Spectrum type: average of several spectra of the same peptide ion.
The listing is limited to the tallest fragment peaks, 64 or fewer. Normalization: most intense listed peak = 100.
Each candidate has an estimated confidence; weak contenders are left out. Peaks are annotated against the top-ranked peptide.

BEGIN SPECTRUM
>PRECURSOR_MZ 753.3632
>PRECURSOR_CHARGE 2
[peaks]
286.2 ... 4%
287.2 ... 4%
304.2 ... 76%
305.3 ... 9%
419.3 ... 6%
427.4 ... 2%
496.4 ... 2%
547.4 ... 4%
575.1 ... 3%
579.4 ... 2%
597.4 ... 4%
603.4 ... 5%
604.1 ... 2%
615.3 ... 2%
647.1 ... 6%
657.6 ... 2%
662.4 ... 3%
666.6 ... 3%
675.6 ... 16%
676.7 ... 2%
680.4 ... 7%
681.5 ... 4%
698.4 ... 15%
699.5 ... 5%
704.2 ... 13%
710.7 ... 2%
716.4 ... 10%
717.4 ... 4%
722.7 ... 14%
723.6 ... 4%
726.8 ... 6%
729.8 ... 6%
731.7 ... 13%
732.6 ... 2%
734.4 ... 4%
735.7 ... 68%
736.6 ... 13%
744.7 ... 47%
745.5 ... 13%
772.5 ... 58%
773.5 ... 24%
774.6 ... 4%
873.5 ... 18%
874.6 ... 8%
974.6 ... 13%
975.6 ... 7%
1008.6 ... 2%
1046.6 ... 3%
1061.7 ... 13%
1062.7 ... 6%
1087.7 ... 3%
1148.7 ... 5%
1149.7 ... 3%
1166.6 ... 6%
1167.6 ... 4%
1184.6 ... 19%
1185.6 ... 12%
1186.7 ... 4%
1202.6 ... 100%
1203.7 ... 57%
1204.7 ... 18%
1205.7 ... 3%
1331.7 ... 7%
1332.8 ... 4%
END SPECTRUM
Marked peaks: 286.2 is y2-H2O | 304.2 is y2 | 419.3 is y3 | 427.4 is b6-H2O | 547.4 is y4 | 603.4 is y11²⁺ | 615.3 is b8-H2O | 675.6 is y13²⁺ or y5 | 704.2 is y14²⁺ | 716.4 is b9-H2O | 717.4 is b9-H2O+i | 734.4 is b9 | 744.7 is p-H2O²⁺ | 772.5 is y6 | 773.5 is y6+i | 873.5 is y7 | 874.6 is y7+i | 974.6 is y8 | 975.6 is y8+i | 1061.7 is y9 | 1062.7 is y9+i | 1087.7 is b12 | 1148.7 is y10 | 1149.7 is y10+i | 1184.6 is b13-H2O | 1202.6 is b13 | 1203.7 is b13+i
Hits:
#1 VGGSGSSTTPQKDER - secure, 99%
PTMs: none
Share of listed intensity explained: 65%

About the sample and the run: Source organism: Rattus norvegicus. Which fragmentation method? CID. The fragment scans are low resolution (about ±0.5 m/z).